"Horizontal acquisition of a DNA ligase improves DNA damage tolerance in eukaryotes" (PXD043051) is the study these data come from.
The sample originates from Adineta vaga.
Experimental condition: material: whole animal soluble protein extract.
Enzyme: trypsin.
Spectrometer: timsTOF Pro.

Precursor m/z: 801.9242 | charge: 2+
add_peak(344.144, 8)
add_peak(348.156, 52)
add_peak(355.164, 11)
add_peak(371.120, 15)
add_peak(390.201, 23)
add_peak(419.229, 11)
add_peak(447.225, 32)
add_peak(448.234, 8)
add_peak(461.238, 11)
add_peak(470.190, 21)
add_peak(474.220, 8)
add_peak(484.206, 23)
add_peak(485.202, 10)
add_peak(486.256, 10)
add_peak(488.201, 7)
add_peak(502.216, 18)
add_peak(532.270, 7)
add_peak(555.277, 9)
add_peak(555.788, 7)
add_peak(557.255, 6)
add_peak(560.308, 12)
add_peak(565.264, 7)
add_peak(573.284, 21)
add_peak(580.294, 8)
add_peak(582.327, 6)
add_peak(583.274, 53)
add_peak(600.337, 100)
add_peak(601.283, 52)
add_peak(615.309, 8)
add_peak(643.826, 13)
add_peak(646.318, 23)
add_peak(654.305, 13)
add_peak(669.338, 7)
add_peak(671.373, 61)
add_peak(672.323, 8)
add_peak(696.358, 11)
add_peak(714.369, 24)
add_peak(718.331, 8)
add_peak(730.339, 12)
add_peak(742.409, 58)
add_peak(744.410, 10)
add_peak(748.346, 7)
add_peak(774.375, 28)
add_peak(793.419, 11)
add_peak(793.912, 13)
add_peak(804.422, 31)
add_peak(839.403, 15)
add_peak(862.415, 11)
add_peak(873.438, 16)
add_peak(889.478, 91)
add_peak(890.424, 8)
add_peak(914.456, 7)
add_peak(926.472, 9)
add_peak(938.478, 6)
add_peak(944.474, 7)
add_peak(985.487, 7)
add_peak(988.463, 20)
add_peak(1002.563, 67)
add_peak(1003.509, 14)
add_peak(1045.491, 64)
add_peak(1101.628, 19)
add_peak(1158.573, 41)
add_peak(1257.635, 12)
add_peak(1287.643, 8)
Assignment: LDDGTVIFAAPLDQK
Assignment confidence: 0.70
Other candidates: LDDGTIVFAAPLDQK (prob. 0.05)
Two adjacent residues could be the other way round.
Explained peaks, taking the likeliest candidate: 344.144 -> b3, 390.201 -> y3, 474.220 -> a5, 484.206 -> b5-H2O, 486.256 -> y4-NH3, 502.216 -> b5, 573.284 -> a6, 582.327 -> y5-H2O, 583.274 -> b6-H2O, 600.337 -> y5, 601.283 -> b6, 671.373 -> y6, 696.358 -> b7-H2O, 714.369 -> b7, 742.409 -> y7, 793.419 -> parent-NH3++, 889.478 -> y8, 914.456 -> b9-H2O, 1002.563 -> y9, 1003.509 -> b10, 1101.628 -> y10
Another precursor seems to contribute: AFEVIGDVQNEIDR [z=2] - 348.156 -> b3, 447.225 -> b4, 532.270 -> y4, 560.308 -> b5, 646.318 -> y5, 774.375 -> y6, 873.438 -> y7, 1045.491 -> y9, 1158.573 -> y10